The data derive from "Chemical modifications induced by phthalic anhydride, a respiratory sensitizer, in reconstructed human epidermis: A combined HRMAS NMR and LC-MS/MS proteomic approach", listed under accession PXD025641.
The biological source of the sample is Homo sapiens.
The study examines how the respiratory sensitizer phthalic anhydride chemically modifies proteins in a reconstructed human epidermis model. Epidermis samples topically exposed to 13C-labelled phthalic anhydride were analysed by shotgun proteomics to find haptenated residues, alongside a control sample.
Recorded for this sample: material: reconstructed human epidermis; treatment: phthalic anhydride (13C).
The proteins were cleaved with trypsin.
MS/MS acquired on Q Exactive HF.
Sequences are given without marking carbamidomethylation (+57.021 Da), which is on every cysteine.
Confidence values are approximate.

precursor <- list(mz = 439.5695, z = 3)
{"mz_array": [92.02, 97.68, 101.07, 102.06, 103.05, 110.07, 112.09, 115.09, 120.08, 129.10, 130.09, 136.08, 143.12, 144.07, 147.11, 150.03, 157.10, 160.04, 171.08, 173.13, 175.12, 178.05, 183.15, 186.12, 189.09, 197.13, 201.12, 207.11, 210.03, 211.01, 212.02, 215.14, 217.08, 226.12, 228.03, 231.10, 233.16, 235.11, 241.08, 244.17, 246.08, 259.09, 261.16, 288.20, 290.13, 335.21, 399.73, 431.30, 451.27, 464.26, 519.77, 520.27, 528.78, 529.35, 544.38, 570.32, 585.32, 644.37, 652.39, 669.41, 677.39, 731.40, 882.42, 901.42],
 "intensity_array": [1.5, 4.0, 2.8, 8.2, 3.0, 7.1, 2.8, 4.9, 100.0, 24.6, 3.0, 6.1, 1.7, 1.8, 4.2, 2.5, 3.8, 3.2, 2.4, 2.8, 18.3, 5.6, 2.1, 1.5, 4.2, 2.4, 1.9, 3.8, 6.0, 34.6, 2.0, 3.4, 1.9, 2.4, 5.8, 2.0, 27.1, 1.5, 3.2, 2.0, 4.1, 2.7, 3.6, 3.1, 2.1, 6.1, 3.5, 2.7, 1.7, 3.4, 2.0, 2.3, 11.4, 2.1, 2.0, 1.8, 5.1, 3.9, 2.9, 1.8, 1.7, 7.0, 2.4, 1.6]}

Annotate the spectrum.
  175.12 y1 +R
  669.41 y5
  335.21 y5++
  399.73 y6++ +E
  464.26 y7++ +E
  528.78 y8++ +E
  585.32 y9++ +L
  261.16 b2 +FL
  652.39 y5-NH3
  519.77 y8-H2O++
  233.16 a2
  226.12 PQ internal
  231.10 EE-CO internal
  241.08 EE-H2O internal
  259.09 EE internal
  101.07 imm. Q
  102.06 imm. E
  112.09 imm. R-NH3
  120.08 imm. F
  520.27 y8-H2O++ 13C

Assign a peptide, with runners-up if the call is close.
#1 FLEEEPQLRR: 99%

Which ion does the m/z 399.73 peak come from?
The peak at m/z 399.73 is y6++: the last 6 residues (EPQLRR), charge 2+.

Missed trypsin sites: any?
Cleavage was missed after R9, for a total of 1.

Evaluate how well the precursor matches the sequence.
Calculation gives m/z 439.5701, hence an error of -1.3 ppm.